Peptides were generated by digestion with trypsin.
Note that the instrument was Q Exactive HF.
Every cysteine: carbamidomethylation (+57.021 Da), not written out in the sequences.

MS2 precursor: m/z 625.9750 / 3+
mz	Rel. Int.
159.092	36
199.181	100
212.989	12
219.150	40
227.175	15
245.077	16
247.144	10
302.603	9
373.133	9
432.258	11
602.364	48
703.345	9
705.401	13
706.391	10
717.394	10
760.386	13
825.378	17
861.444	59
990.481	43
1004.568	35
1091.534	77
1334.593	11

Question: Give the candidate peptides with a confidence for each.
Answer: LLDEAGWTEGSDGIREK (confidence 99%)

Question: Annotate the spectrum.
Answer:
  159.09 W immonium
  199.18 a2+
  227.18 b2+
  245.08 int(DE)
  432.26 y3+
  602.36 y5+
  703.35 y13++
  717.39 y6+
  825.38 y15++
  861.44 y8+
  990.48 y9+
  1091.53 y10+

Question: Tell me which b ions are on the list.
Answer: b2.

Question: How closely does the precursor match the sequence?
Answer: Since the calculated m/z is 625.9743, the error works out to +1.1 ppm.

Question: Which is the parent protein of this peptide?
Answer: ABC transporter family substrate-binding protein (NMQ05_07820, A0ACD4BA27, Microbacterium maritypicum), residues 384 to 400; number of other genes with the same peptide: 2.